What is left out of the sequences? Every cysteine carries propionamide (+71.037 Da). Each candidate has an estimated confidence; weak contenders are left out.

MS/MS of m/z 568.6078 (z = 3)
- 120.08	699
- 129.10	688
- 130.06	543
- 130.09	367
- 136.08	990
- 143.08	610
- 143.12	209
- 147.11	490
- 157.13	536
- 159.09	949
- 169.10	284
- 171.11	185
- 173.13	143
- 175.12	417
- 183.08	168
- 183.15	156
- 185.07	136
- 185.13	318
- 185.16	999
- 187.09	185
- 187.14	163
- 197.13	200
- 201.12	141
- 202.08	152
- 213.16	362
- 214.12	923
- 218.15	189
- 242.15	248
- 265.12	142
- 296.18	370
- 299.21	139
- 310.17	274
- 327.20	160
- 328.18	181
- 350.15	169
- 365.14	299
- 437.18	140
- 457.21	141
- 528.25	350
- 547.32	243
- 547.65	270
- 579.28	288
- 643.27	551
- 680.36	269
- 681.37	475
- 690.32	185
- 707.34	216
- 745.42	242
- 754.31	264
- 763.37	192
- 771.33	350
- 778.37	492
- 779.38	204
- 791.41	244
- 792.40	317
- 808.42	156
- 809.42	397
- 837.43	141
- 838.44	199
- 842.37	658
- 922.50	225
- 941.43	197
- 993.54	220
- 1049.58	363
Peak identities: 185.16 a2, 136.08 imm Y, 159.09 imm W, 129.10 y1-H2O, 842.37 y7, 643.27 y5, 778.37 y7-CH4SO, 147.11 y1, 130.09 y1-NH3, 213.16 b2, 771.33 y6, 528.25 y4, 365.14 internal-NSY, 579.28 y5-CH4SO, 310.17 y2, 754.31 y6-NH3, 707.34 y6-CH4SO, 941.43 y8, 763.37 b6, 327.20 b3, 457.21 y3, 437.18 internal-SYW, 299.21 a3
Possible peptides:
#1 VLNSYWVAQDAM[Oxidation]YK - firm, 99%
Modified residues: oxidation on M12
Theoretical neutral mass: 1702.8025 Da
Error: -0.5 ppm
Intensity explained: 45%
Bond coverage: 10 of 13
From protein: Ribosomal protein L15 (PANT1444_LOCUS1709, A0A7S0HAE4)
Location: 115-128
Observed mass: 1702.802 Da
Order taken from the database: V1-L2, S4-W6

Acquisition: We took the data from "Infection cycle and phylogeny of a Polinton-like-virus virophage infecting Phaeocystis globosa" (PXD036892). Sample details: method: Q Exactive HF. The protease here was trypsin. Fragmentation = HCD.